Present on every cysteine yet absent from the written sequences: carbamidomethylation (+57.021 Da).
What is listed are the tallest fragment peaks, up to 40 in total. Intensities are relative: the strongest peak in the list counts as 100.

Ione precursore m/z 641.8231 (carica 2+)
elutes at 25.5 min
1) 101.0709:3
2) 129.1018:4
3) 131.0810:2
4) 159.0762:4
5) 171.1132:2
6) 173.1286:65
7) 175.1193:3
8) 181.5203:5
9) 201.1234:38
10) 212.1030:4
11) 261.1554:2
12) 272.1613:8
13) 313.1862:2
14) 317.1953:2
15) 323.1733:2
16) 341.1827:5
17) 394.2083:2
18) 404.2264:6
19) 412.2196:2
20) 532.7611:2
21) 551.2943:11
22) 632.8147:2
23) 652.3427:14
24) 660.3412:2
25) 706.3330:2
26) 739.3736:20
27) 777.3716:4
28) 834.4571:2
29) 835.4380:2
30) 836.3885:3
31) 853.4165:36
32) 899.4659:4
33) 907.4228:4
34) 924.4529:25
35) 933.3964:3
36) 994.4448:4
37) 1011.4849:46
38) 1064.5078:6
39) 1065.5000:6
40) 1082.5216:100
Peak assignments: [(175.1193, "y1 +R"), (317.1953, "y3 +AA"), (404.2264, "y4 +S"), (551.2943, "y5 +F"), (652.3427, "y6 +T"), (739.3736, "y7 +S"), (853.4165, "y8 +N"), (924.4529, "y9 +A"), (1011.4849, "y10 +S"), (1082.5216, "y11 +A"), (201.1234, "b2 +TV"), (272.1613, "b3 +A"), (836.3885, "y8-NH3"), (907.4228, "y9-NH3"), (1064.5078, "y11-H2O"), (1065.5000, "y11-NH3"), (532.7611, "y11-H2O++"), (341.1827, "b4-H2O"), (412.2196, "b5-H2O"), (173.1286, "a2"), (632.8147, "p-H2O++"), (131.0810, "internal AS-CO"), (159.0762, "internal AS"), (171.1132, "internal VA")]
Shortlist:
1. TVASANSTFSAAR (99%)
Modifications: none | Chemical formula: C53H87N17O20 | Monoisotopic mass: 1281.6313 Da | Error: +0.2 ppm | Matched intensity: 90% | Backbone bonds with an ion: 10 of 12 | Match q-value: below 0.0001 | Taxon: Toxoplasma gondii | Neutral mass: 1281.632 Da | Stretches of unproven order: T1-V2

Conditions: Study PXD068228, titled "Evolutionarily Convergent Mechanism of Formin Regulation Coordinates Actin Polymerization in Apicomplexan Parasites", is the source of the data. This one is from Toxoplasma gondii ME49. The sample: strain: ME49; extract: in-gel tryptic digest. The protease used was trypsin. Spectrometer: Orbitrap Eclipse.